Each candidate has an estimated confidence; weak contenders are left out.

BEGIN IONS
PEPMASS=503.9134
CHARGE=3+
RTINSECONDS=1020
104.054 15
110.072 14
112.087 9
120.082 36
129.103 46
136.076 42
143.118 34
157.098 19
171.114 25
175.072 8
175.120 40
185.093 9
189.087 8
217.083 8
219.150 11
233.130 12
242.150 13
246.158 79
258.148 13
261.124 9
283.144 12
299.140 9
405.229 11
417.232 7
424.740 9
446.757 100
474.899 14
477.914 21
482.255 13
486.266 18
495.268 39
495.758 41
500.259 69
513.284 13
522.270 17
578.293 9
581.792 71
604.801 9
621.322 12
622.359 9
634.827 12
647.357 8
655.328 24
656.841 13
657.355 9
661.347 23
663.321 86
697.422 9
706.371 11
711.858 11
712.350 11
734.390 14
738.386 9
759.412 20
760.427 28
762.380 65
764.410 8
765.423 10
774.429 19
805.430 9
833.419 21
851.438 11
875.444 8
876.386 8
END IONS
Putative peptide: SPYYPERPDMVR (very high, 99%)
Elemental formula: C67H100N18O20S; Explained intensity: 29%; Protein: Glycosyl transferase (DEACI_0989, A0A8S0XAS9); Protein's organism: Acididesulfobacillus acetoxydans; Neutral mass: 1508.718 Da; Stretches of unproven order: P5-D9, M10-V11
Peak annotations: 663.32 [y_10++], 581.79 [y_9++], 500.26 [y_8++], 136.08 [Y immonium], 175.12 [y_1], 157.10 [a_2], 104.05 [M immonium], 474.90 [y_11+++], 405.23 [y_3], 711.86 [y_11++], 185.09 [b_2], 112.09 [R-NH3 immonium], 876.39 [b_7-NH3]

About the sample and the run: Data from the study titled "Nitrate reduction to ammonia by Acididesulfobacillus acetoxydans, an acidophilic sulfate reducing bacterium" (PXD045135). Sampled organism(s): Acididesulfobacillus acetoxydans. Experimental condition: strain: DSM 29876; material: cells; medium: anoxic basal medium with glycerol and yeast extract; time: mid-exponential phase; treatment: sulfate as electron acceptor (20 mM sulfate). Proteins were proteolysed with trypsin. Acquisition: HCD on Orbitrap Exploris 480.